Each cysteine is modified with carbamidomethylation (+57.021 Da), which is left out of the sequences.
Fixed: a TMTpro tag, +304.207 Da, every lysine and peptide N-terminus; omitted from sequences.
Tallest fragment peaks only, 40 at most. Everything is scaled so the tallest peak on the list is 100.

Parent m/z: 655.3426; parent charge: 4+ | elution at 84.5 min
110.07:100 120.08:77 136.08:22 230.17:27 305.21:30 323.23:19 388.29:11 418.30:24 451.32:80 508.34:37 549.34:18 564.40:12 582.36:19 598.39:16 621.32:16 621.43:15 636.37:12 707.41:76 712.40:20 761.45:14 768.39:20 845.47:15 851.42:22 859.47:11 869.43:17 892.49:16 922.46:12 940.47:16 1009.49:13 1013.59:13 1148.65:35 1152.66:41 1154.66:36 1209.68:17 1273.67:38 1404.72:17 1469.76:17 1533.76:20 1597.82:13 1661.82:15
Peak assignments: [(451.32, "y1 +K"), (582.36, "y2 +M"), (1013.59, "b3 +KM(+15.99)E"), (1273.67, "b5 +ME"), (1404.72, "b6 +M"), (1533.76, "b7 +E"), (1661.82, "b8 +Q"), (1209.68, "b5-CH4SO"), (1469.76, "b7-CH4SO"), (1597.82, "b8-CH4SO"), (120.08, "imm(F)"), (305.21, "tag ion")]
Matches: {"KM(+15.99)EMEMEQVFEMK": "very likely, 95%"}
Modified residues: oxidation on M2 | Calculated mass: 2617.3446 Da | Precursor mass error: -1.2 ppm | Bond coverage: 7 of 12 | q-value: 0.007 | Measured neutral mass: 2617.341 Da | Order not shown by the fragments: K1-E3, M4-E5, V9-E11
Apparently also in the isolation window: NDSFTACIELGK, 3+, precursor 655.02. Ions: y2 508.34, b3 621.32, y3 621.43, b4 768.39, b5 869.43, b6 940.47

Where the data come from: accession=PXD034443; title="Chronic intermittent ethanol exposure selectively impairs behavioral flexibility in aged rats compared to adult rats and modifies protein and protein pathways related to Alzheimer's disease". The sample was taken from Rattus norvegicus. Conditions of this sample: material: hippocampus; time: young adult (8 weeks old at start); tmt mix: ethanol gavage and water gavage rats; fraction: 1. Proteolysis: trypsin. The spectra were recorded on Q Exactive HF.